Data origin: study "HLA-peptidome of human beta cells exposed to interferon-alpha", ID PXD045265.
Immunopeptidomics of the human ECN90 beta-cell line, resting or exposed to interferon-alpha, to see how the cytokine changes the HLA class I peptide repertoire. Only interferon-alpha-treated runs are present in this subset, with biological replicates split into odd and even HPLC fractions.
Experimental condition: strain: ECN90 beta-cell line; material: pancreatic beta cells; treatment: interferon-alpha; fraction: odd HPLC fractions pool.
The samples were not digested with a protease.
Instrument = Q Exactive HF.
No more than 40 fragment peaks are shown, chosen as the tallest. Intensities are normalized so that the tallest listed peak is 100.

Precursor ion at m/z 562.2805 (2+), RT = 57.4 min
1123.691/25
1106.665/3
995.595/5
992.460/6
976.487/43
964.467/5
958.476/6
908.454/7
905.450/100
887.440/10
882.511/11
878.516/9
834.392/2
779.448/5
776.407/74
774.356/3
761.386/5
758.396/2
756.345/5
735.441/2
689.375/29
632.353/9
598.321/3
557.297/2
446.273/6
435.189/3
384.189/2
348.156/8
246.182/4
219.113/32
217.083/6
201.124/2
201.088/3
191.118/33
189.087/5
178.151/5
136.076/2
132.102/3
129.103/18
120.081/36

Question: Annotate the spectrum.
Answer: 132.102 [y1 +L], 446.273 [y4 +RSA], 632.353 [y5 +W], 689.375 [y6 +G], 776.407 [y7 +S], 905.450 [y8 +E], 976.487 [y9 +A], 219.113 [b2 +FA], 348.156 [b3 +E], 435.189 [b4 +S], 834.392 [b7 +GWR], 992.460 [b9 +SA], 758.396 [y7-H2O], 887.440 [y8-H2O], 958.476 [y9-H2O], 191.118 [a2], 964.467 [a9], 189.087 [int. ES-CO], 201.088 [int. AE], 217.083 [int. ES], 120.081 [imm. F]

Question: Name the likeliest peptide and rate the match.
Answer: FAESGWRSAL
Probability correct: 99%

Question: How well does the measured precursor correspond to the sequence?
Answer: The m/z should be 562.2802 in theory, so the error is +0.6 ppm.